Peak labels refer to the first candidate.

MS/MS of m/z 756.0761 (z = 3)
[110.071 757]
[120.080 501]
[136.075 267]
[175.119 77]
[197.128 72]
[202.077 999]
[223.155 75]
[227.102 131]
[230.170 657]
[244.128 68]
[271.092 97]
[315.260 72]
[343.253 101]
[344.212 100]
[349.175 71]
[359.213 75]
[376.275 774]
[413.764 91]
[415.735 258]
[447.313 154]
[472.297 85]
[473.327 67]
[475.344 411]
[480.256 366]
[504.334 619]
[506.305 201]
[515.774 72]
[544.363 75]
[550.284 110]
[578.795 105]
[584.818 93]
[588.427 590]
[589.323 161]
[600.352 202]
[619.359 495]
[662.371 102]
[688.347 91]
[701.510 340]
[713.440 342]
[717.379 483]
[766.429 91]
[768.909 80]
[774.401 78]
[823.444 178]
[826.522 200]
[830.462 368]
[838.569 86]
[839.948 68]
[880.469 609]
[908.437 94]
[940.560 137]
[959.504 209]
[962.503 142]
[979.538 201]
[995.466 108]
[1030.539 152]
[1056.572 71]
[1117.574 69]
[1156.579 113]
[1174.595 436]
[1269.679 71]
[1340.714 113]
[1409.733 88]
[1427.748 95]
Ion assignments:
- y1 +K(tmt), 376.28
- y2 +A, 447.31
- y3 +G, 504.33
- y4 +N(deam), 619.36
- y5 +F, 766.43
- y6 +G, 823.44
- y7 +G, 880.47
- y8 +V, 979.54
- b1 +(tmt)-I, 343.25
- b3 +MD, 589.32
- b4 +Q, 717.38
- b5 +L, 830.46
- b6 +E, 959.50
- b7 +A, 1030.54
- b8 +S, 1117.57
- b9 +G, 1174.60
- b9-H2O, 1156.58
- b10-H2O, 1269.68
- a1, 315.26
- immonium F, 120.08
- whole tag, 230.17
Sequence: (tmt)-IMDQLEASGIVGGFN(deam)GAK(tmt) (very strong)
Molecular formula: C94[13C]8H166N22[15N]2O31S; Calculated mass: 2265.2081 Da; Mass error: -0.7 ppm; Intensity explained: 46%; Observed mass: 2265.206 Da

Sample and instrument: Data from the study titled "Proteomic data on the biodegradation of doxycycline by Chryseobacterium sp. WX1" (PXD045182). The sample material stems from Chryseobacterium sp. P567. The sample: strain: WX1; material: cells; time: 24 h; medium: doxycycline degradation medium. Digested with trypsin. Fragmentation was carried out by HCD, with Orbitrap Exploris 480 as the instrument.